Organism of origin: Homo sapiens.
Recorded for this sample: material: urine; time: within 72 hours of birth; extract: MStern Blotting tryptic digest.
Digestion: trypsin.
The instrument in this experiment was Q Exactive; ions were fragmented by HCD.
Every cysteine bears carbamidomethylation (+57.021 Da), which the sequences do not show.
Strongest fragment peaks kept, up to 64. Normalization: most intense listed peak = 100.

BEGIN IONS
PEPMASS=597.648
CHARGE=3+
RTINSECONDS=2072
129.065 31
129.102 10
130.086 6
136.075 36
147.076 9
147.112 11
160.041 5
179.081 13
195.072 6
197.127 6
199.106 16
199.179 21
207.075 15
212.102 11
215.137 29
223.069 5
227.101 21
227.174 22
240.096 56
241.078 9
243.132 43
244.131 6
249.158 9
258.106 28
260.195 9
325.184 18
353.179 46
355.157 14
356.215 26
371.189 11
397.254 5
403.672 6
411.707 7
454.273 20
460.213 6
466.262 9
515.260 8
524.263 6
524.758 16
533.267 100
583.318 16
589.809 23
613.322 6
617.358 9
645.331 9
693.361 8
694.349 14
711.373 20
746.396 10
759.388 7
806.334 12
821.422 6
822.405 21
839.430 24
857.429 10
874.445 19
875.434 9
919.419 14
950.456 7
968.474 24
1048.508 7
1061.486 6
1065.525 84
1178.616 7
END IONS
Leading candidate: EQLLELPEQQEGHLK
Est. probability: 0.99
Alternative assignments: none
Elemental formula: C78H127N21O27 | Explained intensity: 74% | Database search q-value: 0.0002 | Precursor neutral mass: 1789.922 Da
What each peak is: 129.102 (y1-H2O); 130.086 (y1-NH3); 147.112 (y1); 199.106 (int PE-CO); 199.179 (int LL-CO); 215.137 (int LE-CO); 227.101 (int PE); 227.174 (int LL); 240.096 (b2-H2O); 241.078 (b2-NH3); 243.132 (int LE); 258.106 (b2); 260.195 (y2); 353.179 (b3-H2O); 355.157 (int PEQ); 356.215 (int LLE); 371.189 (b3); 397.254 (y3); 411.707 (y7-NH3^2+); 454.273 (y4); 466.262 (b4-H2O); 524.263 (y9-H2O^2+); 524.758 (y9-NH3^2+); 533.267 (y9^2+); 583.318 (y5); 589.809 (y10^2+); 613.322 (b5); 645.331 (y11-H2O^2+); 693.361 (y6-H2O); 694.349 (y6-NH3); 711.373 (y6); 821.422 (y7-H2O); 822.405 (y7-NH3); 839.430 (y7); 950.456 (y8-H2O); 968.474 (y8); 1048.508 (y9-NH3); 1065.525 (y9); 1178.616 (y10)